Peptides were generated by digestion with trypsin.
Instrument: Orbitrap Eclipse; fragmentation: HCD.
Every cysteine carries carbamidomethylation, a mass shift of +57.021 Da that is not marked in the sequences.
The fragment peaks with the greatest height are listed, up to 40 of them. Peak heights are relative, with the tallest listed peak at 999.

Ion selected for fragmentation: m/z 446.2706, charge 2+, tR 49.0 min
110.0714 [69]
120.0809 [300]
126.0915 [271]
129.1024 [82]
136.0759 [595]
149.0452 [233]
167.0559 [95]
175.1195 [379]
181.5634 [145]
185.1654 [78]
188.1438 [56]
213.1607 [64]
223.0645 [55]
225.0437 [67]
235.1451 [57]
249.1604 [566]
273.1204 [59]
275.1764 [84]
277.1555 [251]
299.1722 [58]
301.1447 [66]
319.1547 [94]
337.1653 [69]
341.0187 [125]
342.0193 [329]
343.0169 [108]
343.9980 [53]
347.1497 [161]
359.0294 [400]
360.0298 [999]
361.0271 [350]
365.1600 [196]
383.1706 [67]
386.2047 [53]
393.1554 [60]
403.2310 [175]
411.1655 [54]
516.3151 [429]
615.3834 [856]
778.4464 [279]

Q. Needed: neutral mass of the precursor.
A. Taking the proton mass 1.00728 off the m/z and then multiplying by 2 gives 890.527 Da.

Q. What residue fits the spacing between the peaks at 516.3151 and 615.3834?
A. Difference 99.0683, in line with valine (V) (residue mass 99.0684).

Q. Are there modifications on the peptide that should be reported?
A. No modifications to list.

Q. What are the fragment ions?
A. 175.12: y1+; 403.23: y3+; 516.32: y4+; 615.38: y5+; 778.45: y6+; 277.16: b2+; 273.12: y2-NH3+; 386.20: y3-NH3+; 249.16: a2+; 185.17: int. VI-CO; 213.16: int. VI; 136.08: imm(Y)

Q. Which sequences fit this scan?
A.
1. LYVIIDR 0.99

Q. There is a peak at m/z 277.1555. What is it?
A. Assignment for m/z 277.1555: b2+, i.e. the first 2 residues (LY), charge 1+.

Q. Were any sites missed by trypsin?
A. None present.

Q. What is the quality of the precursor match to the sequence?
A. The deviation from the calculated m/z of 446.2686 is +4.6 ppm.

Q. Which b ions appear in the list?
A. b2.